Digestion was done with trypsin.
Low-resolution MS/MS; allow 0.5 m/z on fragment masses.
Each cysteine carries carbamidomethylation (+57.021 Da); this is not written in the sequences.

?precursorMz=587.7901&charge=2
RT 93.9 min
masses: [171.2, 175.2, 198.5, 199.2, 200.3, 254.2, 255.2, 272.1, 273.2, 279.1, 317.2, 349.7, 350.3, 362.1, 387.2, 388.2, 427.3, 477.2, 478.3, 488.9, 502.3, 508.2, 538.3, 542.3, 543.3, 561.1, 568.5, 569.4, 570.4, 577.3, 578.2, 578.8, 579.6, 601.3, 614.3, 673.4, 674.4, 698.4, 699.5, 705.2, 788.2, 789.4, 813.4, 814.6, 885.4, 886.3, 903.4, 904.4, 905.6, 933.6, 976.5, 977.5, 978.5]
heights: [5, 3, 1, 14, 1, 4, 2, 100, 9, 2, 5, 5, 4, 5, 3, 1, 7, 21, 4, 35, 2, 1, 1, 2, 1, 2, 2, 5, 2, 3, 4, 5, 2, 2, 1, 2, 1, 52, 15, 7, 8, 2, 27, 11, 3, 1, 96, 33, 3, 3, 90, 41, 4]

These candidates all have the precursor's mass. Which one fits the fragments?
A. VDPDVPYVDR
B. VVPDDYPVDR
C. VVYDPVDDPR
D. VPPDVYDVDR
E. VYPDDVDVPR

VVYDPVDDPR, candidate C.

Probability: 99%
Fragment annotation: 171.2 a2, 175.2 y1, 199.2 b2, 254.2 y2-H2O, 272.1 y2, 349.7 y6++, 362.1 b3, 387.2 y3, 477.2 b4, 478.3 b4 13C, 488.9 y8++, 502.3 y4, 578.8 p-H2O++, 673.4 b6, 674.4 b6 13C, 698.4 y6, 699.5 y6 13C, 813.4 y7, 814.6 y7 13C, 885.4 b8-H2O, 886.3 b8-H2O 13C, 903.4 b8, 904.4 b8 13C, 976.5 y8, 977.5 y8 13C